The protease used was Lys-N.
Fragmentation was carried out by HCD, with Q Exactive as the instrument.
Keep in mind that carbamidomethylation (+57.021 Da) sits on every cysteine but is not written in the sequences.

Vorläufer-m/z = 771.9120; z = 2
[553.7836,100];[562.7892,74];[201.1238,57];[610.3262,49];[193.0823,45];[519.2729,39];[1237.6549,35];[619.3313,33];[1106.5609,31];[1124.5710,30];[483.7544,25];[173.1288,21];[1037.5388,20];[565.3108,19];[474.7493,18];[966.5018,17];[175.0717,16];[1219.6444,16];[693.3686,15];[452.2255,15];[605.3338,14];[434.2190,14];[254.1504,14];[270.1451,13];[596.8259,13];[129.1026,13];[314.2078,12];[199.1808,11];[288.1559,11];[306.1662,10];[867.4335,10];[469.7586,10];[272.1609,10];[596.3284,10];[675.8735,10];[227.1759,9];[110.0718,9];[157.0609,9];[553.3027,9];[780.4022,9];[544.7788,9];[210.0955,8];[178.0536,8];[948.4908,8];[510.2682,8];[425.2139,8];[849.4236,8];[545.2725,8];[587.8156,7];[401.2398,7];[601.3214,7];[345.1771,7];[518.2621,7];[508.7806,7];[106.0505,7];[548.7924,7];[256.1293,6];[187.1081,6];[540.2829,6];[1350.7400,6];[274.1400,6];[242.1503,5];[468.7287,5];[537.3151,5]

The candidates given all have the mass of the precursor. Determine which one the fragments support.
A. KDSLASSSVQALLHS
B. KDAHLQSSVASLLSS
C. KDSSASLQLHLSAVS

The answer is B, KDAHLQSSVASLLSS. Compare the matched b and y ions: 2 for A, 19 for B and 2 for C.

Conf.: 99%
Assignments: [(106.0505, "y1"), (193.0823, "y2"), (306.1662, "y3"), (452.2255, "b4"), (565.3108, "b5"), (693.3686, "b6"), (780.4022, "b7"), (867.4335, "b8"), (434.2190, "b8++"), (966.5018, "b9"), (483.7544, "b9++"), (1037.5388, "b10"), (519.2729, "b10++"), (1124.5710, "b11"), (562.7892, "b11++"), (1237.6549, "b12"), (619.3313, "b12++"), (1350.7400, "b13"), (675.8735, "b13++"), (175.0717, "y2-H2O"), (288.1559, "y3-H2O"), (401.2398, "y4-H2O"), (849.4236, "b8-H2O"), (425.2139, "b8-H2O++"), (948.4908, "b9-H2O"), (474.7493, "b9-H2O++"), (510.2682, "b10-H2O++"), (1106.5609, "b11-H2O"), (553.7836, "b11-H2O++"), (1219.6444, "b12-H2O"), (610.3262, "b12-H2O++"), (537.3151, "a5"), (173.1288, "SL-CO internal"), (187.1081, "SV internal"), (199.1808, "LL-CO internal"), (201.1238, "SL internal"), (227.1759, "LL internal"), (242.1503, "LQ internal"), (254.1504, "ASL-H2O internal"), (256.1293, "SSV-H2O internal"), (272.1609, "ASL internal"), (274.1400, "SSV internal"), (314.2078, "SLL internal"), (345.1771, "SSVA internal"), (110.0718, "imm(H)")]